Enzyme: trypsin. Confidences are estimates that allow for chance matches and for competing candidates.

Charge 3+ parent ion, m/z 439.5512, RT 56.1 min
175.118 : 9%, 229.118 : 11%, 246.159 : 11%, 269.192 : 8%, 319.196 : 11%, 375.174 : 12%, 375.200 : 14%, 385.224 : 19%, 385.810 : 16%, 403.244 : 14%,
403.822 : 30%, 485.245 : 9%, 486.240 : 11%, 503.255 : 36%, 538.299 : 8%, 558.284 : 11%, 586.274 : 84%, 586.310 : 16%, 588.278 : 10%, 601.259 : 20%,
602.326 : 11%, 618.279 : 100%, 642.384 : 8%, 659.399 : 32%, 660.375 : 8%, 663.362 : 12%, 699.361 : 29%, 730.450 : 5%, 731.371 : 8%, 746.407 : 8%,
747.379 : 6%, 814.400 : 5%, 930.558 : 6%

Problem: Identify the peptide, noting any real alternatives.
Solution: HMVAFIDQEAR, 99%

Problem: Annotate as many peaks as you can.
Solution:
175.118,y1
229.118,internal ID
246.159,y2
375.200,y3
485.245,y4-H2O
486.240,y4-NH3
503.255,y4
558.284,a5
586.274,b5
601.259,y5-NH3
618.279,y5
699.361,b6
731.371,y6
814.400,b7

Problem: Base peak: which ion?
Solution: The annotation at m/z 618.279 is y5, which stands for the last 5 residues (DQEAR), charge 1+.

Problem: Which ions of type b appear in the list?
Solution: b5, b6 and b7.